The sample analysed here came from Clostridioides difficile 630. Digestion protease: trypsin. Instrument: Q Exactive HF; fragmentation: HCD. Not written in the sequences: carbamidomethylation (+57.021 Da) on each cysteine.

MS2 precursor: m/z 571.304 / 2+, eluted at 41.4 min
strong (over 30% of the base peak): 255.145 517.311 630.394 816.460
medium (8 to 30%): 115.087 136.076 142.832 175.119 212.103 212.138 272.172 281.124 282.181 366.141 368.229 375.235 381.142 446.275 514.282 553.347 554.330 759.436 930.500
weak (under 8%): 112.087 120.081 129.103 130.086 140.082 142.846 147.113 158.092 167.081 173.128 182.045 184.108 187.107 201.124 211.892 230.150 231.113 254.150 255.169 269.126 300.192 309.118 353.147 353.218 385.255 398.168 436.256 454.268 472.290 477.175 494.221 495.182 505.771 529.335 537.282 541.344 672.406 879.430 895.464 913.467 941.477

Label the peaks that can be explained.
175.119 -> y1, 375.235 -> y3, 446.275 -> y4, 517.311 -> y5, 630.394 -> y6, 759.436 -> y7, 816.460 -> y8, 930.500 -> y9, 514.282 -> y10(2+), 212.103 -> b3, 158.092 -> y1-NH3, 913.467 -> y9-NH3, 505.771 -> y10-NH3(2+), 309.118 -> b4-NH3, 366.141 -> b5-NH3, 495.182 -> b6-NH3, 184.108 -> a3, 173.128 -> SL-CO internal, 201.124 -> SL internal, 269.126 -> GPN internal, 398.168 -> PNGE internal, 112.087 -> imm R-NH3

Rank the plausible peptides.
GGPNGELAASLR, 99%

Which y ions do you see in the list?
y1, y3, y4, y5, y6, y7, y8, y9 and y10.

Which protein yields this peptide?
Spore coat protein, manganese catalase (cotD, Q181Y5), residues 30 to 41.

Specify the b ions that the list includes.
b3.